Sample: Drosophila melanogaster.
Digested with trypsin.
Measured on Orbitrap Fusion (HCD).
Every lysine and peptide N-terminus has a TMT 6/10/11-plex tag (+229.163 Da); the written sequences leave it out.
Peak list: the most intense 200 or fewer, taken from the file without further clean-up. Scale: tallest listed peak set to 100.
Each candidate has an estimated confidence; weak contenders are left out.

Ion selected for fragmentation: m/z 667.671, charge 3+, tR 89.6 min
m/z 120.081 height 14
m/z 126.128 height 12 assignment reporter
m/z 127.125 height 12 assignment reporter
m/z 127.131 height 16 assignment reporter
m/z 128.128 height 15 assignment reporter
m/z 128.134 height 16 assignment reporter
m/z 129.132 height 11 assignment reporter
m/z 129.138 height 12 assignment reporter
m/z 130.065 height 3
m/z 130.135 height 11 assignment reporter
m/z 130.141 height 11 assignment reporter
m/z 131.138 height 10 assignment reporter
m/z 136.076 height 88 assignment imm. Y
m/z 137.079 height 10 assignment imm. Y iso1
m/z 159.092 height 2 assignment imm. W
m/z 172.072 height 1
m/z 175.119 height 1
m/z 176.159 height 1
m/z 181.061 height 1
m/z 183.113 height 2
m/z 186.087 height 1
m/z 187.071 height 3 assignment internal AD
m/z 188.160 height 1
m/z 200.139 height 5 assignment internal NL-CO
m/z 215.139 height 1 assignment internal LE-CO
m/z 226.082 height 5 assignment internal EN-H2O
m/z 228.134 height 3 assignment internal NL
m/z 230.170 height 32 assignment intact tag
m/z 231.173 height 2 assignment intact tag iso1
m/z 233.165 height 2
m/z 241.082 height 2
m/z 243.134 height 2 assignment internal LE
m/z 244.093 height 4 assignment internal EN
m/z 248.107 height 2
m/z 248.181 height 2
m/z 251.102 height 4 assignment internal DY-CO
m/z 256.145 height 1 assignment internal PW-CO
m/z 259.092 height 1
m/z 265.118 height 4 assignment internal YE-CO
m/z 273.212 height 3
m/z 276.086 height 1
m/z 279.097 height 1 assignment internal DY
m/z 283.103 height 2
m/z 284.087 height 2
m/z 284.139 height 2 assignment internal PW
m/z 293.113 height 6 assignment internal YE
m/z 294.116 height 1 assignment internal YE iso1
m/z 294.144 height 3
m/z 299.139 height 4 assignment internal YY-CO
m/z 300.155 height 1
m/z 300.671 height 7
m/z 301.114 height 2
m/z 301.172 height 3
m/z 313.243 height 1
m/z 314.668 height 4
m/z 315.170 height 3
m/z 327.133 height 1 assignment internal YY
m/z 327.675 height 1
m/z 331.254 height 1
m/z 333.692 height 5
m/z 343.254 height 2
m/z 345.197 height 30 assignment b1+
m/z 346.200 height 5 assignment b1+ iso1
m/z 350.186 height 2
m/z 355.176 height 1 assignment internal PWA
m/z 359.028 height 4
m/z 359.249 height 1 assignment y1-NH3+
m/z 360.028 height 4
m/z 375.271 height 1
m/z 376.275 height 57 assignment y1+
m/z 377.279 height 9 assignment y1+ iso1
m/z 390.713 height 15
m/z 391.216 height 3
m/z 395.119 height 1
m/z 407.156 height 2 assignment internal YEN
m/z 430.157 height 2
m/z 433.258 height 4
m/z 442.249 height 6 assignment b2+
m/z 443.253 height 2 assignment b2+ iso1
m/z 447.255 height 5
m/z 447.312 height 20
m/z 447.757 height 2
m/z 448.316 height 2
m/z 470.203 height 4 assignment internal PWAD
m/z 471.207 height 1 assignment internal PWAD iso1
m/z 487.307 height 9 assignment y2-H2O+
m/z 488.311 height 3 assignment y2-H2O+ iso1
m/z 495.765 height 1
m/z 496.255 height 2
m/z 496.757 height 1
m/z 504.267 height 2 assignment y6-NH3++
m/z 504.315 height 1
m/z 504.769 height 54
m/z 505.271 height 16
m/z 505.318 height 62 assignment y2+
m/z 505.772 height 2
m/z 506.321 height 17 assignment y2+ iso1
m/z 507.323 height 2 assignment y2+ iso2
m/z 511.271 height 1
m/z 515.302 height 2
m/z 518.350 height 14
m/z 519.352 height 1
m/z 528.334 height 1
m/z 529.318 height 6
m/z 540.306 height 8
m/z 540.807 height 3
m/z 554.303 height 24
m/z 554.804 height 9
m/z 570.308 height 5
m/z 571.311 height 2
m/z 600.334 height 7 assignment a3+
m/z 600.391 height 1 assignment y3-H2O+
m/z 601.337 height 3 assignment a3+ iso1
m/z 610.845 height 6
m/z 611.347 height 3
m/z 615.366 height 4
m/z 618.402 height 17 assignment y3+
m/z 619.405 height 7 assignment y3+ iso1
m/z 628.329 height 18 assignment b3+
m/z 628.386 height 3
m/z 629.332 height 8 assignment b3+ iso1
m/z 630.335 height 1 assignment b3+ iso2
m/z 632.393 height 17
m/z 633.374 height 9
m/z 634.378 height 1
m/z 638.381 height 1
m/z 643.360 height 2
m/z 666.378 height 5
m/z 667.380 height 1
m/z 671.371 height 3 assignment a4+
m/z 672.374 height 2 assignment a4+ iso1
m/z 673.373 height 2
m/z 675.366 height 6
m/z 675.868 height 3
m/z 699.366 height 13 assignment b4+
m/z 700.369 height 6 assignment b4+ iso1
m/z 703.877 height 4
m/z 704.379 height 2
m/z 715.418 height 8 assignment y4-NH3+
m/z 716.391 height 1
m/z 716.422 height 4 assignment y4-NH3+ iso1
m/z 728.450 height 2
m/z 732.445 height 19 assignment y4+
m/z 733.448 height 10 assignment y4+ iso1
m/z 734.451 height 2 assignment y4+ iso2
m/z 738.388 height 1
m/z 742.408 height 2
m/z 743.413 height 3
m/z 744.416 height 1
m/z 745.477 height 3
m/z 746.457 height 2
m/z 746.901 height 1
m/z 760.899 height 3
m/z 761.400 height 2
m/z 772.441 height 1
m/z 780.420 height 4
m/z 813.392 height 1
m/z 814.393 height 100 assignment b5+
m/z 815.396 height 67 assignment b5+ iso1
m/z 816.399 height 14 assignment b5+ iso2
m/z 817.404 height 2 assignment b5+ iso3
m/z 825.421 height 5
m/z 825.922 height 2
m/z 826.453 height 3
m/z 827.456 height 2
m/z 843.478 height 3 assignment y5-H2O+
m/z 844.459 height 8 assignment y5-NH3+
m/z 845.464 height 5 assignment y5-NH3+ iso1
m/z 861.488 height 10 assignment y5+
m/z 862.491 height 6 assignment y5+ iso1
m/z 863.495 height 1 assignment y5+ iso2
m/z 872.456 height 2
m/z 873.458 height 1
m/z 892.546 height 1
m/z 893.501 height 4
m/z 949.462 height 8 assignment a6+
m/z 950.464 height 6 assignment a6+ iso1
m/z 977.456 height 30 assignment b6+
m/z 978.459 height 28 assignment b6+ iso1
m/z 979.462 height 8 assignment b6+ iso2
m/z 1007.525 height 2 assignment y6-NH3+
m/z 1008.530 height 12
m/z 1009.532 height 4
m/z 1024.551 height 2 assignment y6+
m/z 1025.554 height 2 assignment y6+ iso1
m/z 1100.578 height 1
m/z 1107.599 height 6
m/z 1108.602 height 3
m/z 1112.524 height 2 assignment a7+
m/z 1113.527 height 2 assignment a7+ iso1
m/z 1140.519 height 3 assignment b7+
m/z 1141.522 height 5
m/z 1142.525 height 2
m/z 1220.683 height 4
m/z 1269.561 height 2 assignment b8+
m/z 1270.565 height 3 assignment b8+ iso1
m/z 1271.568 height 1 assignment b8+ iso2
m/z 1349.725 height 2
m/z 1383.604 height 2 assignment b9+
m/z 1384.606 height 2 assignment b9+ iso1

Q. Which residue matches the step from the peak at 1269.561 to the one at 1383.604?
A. Difference 114.043, in line with asparagine (N) (residue mass 114.043).

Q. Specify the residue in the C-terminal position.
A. Lysine (K)

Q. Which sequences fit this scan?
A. DPWADYYENLEK
How sure: 99%

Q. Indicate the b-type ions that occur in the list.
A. b1, b2, b3, b4, b5, b6, b7, b8 and b9.

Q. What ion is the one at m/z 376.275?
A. The ion observed at m/z 376.275 is y1+. It represents the last residue (K), charge 1+.

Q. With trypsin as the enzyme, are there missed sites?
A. Missed sites: 0.